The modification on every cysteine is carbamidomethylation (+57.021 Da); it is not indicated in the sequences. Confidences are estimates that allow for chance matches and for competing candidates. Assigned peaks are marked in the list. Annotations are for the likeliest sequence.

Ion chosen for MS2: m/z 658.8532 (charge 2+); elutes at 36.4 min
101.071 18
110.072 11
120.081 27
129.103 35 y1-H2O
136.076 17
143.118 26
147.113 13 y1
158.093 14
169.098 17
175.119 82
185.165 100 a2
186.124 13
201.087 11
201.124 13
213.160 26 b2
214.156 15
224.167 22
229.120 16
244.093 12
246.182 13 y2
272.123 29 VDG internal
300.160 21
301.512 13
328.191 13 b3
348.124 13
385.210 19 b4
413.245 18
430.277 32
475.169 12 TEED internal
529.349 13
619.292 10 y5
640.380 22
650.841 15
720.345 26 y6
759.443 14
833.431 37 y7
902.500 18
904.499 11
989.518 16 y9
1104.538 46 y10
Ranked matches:
- IVDGVITEEDVK: 99%
PTMs: none | Elemental formula: C57H97N13O22 | Mass error: +3.6 ppm | Backbone bonds with an ion: 8 of 11 | Order not shown by the fragments: I1-V2, E8-D10

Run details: The sample is from Streptomyces peucetius subsp. caesius. enzyme=trypsin. Spectra from Q Exactive HF, fragmentation method HCD.